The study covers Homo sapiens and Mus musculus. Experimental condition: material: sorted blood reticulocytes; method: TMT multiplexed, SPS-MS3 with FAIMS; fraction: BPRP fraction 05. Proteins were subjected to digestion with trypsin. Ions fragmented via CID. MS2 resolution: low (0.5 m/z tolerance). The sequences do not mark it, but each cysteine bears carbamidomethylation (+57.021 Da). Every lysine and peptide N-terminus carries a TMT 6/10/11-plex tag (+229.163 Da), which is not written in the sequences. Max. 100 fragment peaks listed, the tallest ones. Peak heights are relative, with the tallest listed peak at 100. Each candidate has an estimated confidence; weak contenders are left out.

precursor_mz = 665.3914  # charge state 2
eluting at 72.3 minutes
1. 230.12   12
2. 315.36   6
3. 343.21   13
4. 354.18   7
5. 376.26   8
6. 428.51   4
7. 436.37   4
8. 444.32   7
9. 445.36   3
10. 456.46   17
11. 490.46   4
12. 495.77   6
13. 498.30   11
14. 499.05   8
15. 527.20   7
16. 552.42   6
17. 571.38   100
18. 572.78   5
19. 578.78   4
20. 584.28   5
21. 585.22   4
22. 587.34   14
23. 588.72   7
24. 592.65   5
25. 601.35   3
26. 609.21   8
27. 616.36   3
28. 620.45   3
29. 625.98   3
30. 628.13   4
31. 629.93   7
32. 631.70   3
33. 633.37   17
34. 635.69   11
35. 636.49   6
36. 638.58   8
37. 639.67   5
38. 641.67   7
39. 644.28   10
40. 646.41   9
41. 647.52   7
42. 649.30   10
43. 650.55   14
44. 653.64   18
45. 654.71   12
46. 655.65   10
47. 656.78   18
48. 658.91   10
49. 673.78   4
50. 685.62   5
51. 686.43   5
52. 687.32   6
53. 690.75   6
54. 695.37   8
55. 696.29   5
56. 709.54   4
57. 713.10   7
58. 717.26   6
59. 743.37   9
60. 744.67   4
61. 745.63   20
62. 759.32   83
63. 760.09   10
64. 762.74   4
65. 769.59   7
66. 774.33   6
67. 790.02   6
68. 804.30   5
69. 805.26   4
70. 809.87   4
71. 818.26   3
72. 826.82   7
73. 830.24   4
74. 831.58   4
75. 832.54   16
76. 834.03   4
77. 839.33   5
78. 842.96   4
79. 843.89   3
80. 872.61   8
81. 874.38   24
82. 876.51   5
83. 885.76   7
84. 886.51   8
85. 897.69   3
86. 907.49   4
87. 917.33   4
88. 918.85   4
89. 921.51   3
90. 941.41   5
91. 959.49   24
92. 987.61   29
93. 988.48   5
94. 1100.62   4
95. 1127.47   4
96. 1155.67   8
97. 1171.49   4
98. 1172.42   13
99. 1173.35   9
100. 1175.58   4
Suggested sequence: LLMGDLSPVR
Confidence: near certain
Not ruled out: none found
Modifications: only the fixed ones | Elemental formula: C56[13C]4H105N14[15N]O16S | Precursor error: -0.5 ppm | Share of listed intensity explained: 40% | From protein: ATP-binding cassette sub-family F member 3 (Abcf3, Q8K268) | Protein's organism: Mus musculus | Measured neutral mass: 1328.768 Da
Explained peaks:
343.21 → b1
354.18 → y3-NH3
456.46 → b2
571.38 → y5
587.34 → b3
616.36 → a4
644.28 → b4
686.43 → y6
743.37 → y7
759.32 → b5
872.61 → b6
874.38 → y8
941.41 → b7-H2O
959.49 → b7
987.61 → y9
988.48 → y9 isotope
1155.67 → b9